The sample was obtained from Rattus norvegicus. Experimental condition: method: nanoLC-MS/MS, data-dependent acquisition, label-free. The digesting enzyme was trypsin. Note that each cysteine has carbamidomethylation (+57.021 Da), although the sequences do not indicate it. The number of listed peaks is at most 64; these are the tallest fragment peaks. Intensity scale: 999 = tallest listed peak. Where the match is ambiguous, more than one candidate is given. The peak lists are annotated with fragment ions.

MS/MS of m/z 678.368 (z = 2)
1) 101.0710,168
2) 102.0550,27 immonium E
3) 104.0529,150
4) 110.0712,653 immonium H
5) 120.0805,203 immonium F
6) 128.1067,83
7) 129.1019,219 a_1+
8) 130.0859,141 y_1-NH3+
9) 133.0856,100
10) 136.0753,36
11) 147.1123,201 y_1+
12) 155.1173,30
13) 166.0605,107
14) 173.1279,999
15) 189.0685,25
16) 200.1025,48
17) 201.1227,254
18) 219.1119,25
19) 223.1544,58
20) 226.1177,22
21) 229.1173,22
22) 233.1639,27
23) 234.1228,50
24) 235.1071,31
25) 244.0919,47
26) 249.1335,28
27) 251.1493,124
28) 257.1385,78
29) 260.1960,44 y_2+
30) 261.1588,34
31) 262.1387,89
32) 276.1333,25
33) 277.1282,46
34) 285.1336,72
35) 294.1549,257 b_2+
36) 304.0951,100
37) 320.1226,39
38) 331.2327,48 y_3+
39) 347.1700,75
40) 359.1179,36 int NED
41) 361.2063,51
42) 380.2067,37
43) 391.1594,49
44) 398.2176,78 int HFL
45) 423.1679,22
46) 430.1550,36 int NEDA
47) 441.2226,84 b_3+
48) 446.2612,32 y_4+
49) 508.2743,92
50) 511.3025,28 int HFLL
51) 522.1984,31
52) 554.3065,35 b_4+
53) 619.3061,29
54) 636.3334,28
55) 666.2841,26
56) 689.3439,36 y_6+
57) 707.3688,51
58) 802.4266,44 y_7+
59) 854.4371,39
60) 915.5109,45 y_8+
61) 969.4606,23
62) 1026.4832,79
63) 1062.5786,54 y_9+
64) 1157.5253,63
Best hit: [Carbamyl]-IHFLLNEDALK
Confidence: fairly confident
PTMs: carbamylation on the N-terminus | Calculated monoisotopic mass: 1354.7245 Da | Explained intensity: 39% | Neutral mass: 1354.721 Da | Residues whose order the peaks leave open: I1-H2, N6-E7